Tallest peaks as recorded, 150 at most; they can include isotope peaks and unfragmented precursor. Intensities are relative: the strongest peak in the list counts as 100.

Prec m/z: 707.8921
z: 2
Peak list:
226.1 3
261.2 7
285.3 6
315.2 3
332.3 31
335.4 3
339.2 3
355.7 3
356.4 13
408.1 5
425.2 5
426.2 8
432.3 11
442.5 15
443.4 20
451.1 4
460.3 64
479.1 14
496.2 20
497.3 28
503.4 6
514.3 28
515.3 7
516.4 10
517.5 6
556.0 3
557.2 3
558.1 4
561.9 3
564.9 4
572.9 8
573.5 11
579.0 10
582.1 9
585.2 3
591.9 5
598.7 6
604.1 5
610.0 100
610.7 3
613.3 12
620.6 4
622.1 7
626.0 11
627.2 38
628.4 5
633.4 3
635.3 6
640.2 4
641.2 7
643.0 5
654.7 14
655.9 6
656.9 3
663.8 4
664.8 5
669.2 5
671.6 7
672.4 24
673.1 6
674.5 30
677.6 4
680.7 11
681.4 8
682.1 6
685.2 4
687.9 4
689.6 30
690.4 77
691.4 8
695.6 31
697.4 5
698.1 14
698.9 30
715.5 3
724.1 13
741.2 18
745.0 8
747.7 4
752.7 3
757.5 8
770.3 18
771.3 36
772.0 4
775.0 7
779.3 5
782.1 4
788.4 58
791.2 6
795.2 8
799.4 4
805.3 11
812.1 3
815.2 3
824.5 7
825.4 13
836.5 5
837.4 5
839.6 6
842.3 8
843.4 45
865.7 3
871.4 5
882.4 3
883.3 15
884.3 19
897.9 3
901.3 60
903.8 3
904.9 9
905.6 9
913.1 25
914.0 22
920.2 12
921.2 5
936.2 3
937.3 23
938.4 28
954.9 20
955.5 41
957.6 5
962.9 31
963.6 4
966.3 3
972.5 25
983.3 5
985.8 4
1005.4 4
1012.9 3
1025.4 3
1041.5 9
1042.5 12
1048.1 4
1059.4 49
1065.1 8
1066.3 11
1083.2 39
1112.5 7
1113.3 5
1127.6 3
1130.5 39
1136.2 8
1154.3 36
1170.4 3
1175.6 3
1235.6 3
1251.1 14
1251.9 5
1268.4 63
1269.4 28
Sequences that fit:
1. GNIASAINTIQANK (confidence 0.99)
PTMs: none; Molecular formula: C59H103N19O21; Theoretical neutral mass: 1413.7576 Da; Backbone bonds with an ion: 11 of 13
Fragment matches: 261.2: y2, 332.3: y3, 339.2: b4-17, 356.4: b4, 425.2: b5-18, 426.2: b5-17, 460.3: y4, 496.2: b6-18, 497.3: b6-17, 514.3: b6, 515.3: b6 M+1, 627.2: b7, 674.5: y6, 698.9: prec-18^2, 741.2: b8, 770.3: y7-18, 788.4: y7, 825.4: b9-17, 842.3: b9, 883.3: y8-18, 901.3: y8, 937.3: b10-18, 938.4: b10-17, 955.5: b10, 972.5: y9, 1041.5: y10-18, 1042.5: y10-17, 1059.4: y10, 1112.5: y11-18, 1113.3: y11-18 M+1, 1130.5: y11, 1268.4: b13, 1269.4: b13 M+1

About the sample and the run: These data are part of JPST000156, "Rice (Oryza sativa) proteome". The material is from Oryza sativa. Shotgun proteogenomics of undifferentiated cultured rice cells to build a proteome database that maps peptides to the rice genome and finds novel gene features. Tryptic digests were analysed unfractionated or after strong cation exchange or isoelectric focusing fractionation. The peptides come from proteins digested with trypsin. The experiment used LTQ Orbitrap as its mass spectrometer. Fragments were measured at unit resolution, so match them within 0.5 m/z.